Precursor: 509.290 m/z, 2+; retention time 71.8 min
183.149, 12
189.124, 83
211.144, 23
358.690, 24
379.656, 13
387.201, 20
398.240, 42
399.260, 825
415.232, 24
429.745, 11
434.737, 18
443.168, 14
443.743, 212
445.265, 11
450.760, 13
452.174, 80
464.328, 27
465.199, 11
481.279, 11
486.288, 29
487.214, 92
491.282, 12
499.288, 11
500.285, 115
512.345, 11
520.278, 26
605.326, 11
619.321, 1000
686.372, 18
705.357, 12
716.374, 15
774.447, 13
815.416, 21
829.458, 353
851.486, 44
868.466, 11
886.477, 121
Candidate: SRFDIPLGL
Certainty: 99%
Lower-ranked matches: -
Molecular formula: C47H76N12O13
Intensity explained: 84%
Source protein: Pre-mRNA cleavage complex 2 protein Pcf11 (PCF11, O94913)
Organism: Homo sapiens
Neutral mass: 1016.565 Da
Assigned peaks:
183.149,int. IP-CO
189.124,y2
211.144,int. IP
358.690,b6^2
399.260,y4
415.232,b7^2
434.737,b8-H2O^2
443.743,b8^2
500.285,prec-H2O^2
512.345,y5
619.321,b5
716.374,b6
774.447,y7
829.458,b7
868.466,b8-H2O
886.477,b8

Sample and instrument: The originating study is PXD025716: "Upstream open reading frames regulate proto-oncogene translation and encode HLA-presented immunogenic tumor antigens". The material is from Homo sapiens. No digest: the peptides were measured without adding a protease. Fragmentation = CID.